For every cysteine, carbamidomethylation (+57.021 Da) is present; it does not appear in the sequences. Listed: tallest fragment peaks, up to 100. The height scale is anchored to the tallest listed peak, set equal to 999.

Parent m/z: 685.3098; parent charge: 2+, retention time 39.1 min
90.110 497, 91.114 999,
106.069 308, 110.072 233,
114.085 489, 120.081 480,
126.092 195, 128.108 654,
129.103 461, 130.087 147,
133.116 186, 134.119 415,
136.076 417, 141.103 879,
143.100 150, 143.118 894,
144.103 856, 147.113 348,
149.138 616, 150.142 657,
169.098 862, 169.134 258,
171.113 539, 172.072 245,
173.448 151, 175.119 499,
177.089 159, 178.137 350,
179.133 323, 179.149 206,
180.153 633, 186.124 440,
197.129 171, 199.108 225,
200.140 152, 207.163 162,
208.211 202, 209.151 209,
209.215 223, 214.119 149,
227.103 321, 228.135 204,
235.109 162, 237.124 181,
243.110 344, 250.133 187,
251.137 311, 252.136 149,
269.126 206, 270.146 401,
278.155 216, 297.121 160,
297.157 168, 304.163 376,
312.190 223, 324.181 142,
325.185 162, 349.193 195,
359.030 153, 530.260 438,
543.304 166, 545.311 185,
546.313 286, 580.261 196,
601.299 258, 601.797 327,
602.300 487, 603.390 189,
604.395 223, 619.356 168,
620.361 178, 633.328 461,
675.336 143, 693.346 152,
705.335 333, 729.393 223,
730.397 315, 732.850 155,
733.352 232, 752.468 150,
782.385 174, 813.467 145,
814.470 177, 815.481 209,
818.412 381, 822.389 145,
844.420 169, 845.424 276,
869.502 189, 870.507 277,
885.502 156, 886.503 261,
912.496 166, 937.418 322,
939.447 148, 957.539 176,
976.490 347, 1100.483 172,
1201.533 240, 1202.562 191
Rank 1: PATYDEICAAMK (high)
Mods: only the fixed ones | Calculated mass: 1368.6054 Da | Matched intensity: 18% | Backbone bonds with an ion: 9 of 11 | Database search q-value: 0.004 | Order not shown by the fragments: P1-A2, C8-A9
Fragment annotation:
129.103 y1-H2O
130.087 y1-NH3
136.076 Y immonium
141.103 a2
147.113 y1
169.098 b2
252.136 b3-H2O
270.146 b3
278.155 y2
349.193 y3
580.261 y5
693.346 y6
822.389 y7
937.418 y8
1100.483 y9
1201.533 y10

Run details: Conditions of this sample: organism: mouse cecal microbiota; treatment: 100% U-13C glucose labelling; medium: deoxygenated M9 medium with 0.3 g/L sodium thioglycolate; setting: anaerobic incubation. Enzymatic digestion was performed using trypsin. MS/MS on Orbitrap Fusion Lumos, fragmentation by HCD.